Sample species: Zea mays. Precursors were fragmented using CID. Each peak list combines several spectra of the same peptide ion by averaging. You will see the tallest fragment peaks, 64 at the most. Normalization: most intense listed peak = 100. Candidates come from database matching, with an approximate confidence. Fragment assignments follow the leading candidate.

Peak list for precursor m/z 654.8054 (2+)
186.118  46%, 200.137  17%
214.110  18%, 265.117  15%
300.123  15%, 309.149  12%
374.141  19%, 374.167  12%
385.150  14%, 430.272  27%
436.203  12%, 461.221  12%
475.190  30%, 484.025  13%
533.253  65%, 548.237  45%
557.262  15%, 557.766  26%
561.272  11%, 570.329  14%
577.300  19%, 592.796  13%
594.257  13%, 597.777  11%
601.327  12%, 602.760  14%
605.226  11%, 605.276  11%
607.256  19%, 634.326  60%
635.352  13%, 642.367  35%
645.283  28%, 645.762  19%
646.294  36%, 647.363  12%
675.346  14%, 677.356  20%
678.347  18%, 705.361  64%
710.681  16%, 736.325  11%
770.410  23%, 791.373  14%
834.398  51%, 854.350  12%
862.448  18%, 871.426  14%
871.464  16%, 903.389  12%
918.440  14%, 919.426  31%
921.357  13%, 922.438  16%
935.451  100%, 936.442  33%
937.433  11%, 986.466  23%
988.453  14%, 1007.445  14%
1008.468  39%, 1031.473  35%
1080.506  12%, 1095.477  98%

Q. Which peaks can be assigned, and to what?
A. 430.272 = y4, 577.300 = y5, 634.326 = y6, 705.361 = y7, 834.398 = y8, 935.451 = y9, 1095.477 = y10, 548.237 = y10^2+, 597.777 = y11^2+, 214.110 = b2, 374.141 = b3, 475.190 = b4, 570.329 = y6-64, 309.149 = y6-17^2+, 770.410 = y8-64, 918.440 = y9-17, 1031.473 = y10-64, 186.118 = a2, 646.294 = precursor-17^2+, 936.442 = y9 M+1, 937.433 = y9 M+2

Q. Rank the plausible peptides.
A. NVC[Carbamidomethyl]TEAGM[Oxidation]AAIR, firm, 99%

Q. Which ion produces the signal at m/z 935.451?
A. That's y9 at m/z 935.451, in other words the last 9 residues (TEAGMAAIR), charge 1+.

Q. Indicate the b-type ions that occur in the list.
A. b2, b3 and b4.

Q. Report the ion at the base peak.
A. The signal at m/z 935.451 is annotated y9: the last 9 residues (TEAGMAAIR), charge 1+.